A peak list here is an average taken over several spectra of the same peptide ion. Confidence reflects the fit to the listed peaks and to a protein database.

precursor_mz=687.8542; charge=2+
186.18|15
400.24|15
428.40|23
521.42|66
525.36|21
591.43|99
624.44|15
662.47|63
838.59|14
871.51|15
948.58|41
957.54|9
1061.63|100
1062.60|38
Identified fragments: y(5) at 591.43, y(6) +A at 662.47, y(10) at 1061.63, b(4) at 428.40, b(9)-NH3 at 838.59, a(4) at 400.24, y(10) M+1 at 1062.60
Rank 1: VDVNGNNAAPIYK
ID confidence: high
Modifications: none; Elemental formula: C60H95N17O20; Monoisotopic mass: 1373.6939 Da; Explained intensity: 66%; Cleavages seen: 4 of 12; Order not fixed by the main ion series: V1-V3, G5-N7, A9-K13

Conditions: Species: Zea mays. Ion dissociation was performed by HCD. Fragment m/z values are accurate only to about 0.5.